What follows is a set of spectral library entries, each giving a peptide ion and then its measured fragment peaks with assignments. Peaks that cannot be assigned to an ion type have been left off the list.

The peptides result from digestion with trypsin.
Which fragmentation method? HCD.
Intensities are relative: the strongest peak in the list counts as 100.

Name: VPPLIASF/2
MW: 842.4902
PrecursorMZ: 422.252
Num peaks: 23
60.045 27 immonium S
70.066 41 immonium P
72.081 21 immonium V
86.097 30 immonium L/I
120.081 100 immonium F
131.081 4 int. AS-CO
159.076 6 int. AS
166.086 92 y1
169.133 18 a2
183.148 6 int. PL-CO
197.128 16 b2
211.144 15 int. PL
235.107 6 y2-H2O
253.118 28 y2
294.179 6 b3
306.144 4 y3-H2O
308.196 15 int. PPL
324.227 6 int. PLI
379.269 3 a4
407.265 9 b4
520.348 9 b5
579.346 4 int. PPLIAS
591.385 7 b6
Probability: 0.99